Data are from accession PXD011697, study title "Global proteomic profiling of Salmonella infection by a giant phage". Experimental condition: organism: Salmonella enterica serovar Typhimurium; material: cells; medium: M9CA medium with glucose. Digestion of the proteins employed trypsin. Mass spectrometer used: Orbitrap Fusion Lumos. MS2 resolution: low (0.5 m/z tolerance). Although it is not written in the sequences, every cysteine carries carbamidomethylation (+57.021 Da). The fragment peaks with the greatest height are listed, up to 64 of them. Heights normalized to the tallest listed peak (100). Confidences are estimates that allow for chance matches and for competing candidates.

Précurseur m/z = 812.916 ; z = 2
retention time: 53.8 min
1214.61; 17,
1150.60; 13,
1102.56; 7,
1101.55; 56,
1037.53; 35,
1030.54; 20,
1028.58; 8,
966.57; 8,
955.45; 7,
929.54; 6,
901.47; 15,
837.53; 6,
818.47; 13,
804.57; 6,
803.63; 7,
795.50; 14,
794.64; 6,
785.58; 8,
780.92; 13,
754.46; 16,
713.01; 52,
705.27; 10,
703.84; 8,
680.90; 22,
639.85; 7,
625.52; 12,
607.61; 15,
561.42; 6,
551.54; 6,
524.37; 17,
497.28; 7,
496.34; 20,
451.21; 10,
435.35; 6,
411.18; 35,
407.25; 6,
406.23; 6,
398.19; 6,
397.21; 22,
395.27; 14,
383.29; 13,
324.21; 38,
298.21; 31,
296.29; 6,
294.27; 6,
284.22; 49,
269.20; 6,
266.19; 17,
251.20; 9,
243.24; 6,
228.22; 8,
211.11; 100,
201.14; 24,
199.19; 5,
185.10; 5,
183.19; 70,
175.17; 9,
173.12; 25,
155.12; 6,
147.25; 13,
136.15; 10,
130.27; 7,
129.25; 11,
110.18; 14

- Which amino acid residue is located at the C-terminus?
  Lysine, K.

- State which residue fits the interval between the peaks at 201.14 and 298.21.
  Observed 97.07, residue mass 97.05, matched to proline (P).

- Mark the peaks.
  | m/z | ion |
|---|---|
| 147.25 | y1 +K |
| 284.22 | y2 +H |
| 397.21 | y3 +I |
| 496.34 | y4 +V |
| 625.52 | y5 +E |
| 754.46 | y6 +E |
| 901.47 | y7 +M[+15.9949] |
| 451.21 | y7 2+ |
| 1030.54 | y8 +E |
| 1101.55 | y9 +A |
| 551.54 | y9 2+ |
| 1214.61 | y10 +I |
| 713.01 | y12 2+ +PL |
| 201.14 | b2 +AE |
| 298.21 | b3 +P |
| 411.18 | b4 +L |
| 524.37 | b5 +I |
| 266.19 | y2-H2O |
| 183.19 | b2-H2O |
| 173.12 | a2 |
| 383.29 | a4 |
| 110.18 | imm. H |
| 398.19 | y3 iso1 |
| 497.28 | y4 iso1 |
| 1102.56 | y9 iso1 |

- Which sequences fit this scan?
  AEPLIAEM[+15.9949]EEVIHK, near certain, 99%